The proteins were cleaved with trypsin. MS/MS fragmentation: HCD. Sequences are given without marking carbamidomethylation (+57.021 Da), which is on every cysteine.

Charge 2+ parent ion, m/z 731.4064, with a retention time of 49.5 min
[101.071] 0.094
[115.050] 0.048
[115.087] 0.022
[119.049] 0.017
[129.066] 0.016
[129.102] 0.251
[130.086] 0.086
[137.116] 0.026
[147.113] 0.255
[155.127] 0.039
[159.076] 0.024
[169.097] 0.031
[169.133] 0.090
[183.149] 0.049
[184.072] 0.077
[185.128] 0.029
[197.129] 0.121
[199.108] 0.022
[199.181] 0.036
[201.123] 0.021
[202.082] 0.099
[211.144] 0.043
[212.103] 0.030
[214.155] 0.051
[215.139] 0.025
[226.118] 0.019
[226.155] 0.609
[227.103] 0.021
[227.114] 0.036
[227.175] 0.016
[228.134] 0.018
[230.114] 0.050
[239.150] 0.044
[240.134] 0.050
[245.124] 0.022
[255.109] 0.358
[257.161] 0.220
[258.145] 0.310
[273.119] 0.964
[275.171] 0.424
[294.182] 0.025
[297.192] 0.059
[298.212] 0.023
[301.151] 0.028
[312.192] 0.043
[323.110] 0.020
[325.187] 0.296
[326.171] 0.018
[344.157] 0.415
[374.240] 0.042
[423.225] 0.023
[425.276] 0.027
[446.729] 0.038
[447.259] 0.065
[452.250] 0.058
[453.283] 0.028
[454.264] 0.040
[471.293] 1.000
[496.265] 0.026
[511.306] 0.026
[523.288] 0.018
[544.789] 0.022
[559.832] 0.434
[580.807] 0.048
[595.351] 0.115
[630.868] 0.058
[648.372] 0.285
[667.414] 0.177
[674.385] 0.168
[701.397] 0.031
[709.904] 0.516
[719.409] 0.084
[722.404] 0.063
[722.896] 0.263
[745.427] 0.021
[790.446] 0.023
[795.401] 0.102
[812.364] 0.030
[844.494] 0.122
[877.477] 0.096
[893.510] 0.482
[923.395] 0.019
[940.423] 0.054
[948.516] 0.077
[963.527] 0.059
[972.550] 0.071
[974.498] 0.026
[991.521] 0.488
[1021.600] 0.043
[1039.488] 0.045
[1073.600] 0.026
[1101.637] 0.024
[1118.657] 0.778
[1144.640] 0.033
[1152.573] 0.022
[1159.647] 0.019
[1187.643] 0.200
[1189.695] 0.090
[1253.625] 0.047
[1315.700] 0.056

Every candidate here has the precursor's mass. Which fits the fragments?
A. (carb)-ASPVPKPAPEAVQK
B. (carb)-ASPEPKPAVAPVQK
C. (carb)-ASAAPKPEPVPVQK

Choose C, (carb)-ASAAPKPEPVPVQK. The number of matched b and y ions is 10 for A, 13 for B and 26 for C.

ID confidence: confident, 99%
Peak labels: y1 = 147.113; y2 = 275.171; y3 = 374.240; y4 = 471.293; y6 = 667.414; y8 = 893.510; y8^2 = 447.259; y9 = 1021.600; y9^2 = 511.306; y10 = 1118.657; y10^2 = 559.832; y11 = 1189.695; y11^2 = 595.351; y12^2 = 630.868; y13^2 = 674.385; b1 = 115.050; b2 = 202.082; b3 = 273.119; b4 = 344.157; b8 = 795.401; b9^2 = 446.729; b10 = 991.521; b10^2 = 496.265; b11^2 = 544.789; b12 = 1187.643; b13 = 1315.700; y1-H2O = 129.102; y1-NH3 = 130.086; y2-H2O = 257.161; y2-NH3 = 258.145; y4-H2O = 453.283; y4-NH3 = 454.264; y10-NH3 = 1101.637; b2-H2O = 184.072; b3-H2O = 255.109; b10-NH3 = 974.498; a3 = 245.124; a10 = 963.527; a12 = 1159.647; precursor-H2O^2 = 722.404; precursor-NH3^2 = 722.896; internal SA = 159.076; internal AP = 169.097; internal PV-CO = 169.133; internal PV = 197.129; internal PE-CO = 199.108; internal SAA-H2O = 212.103; internal PK = 226.155; internal PE = 227.103; internal VQ = 228.134; internal SAA = 230.114; internal AAP = 240.134; internal PVP = 294.182; internal APK = 297.192; internal PVQ = 325.187; internal EPV = 326.171; internal PEPV = 423.225; internal PKPE = 452.250; internal PKPEPV = 648.372; immonium Q = 101.071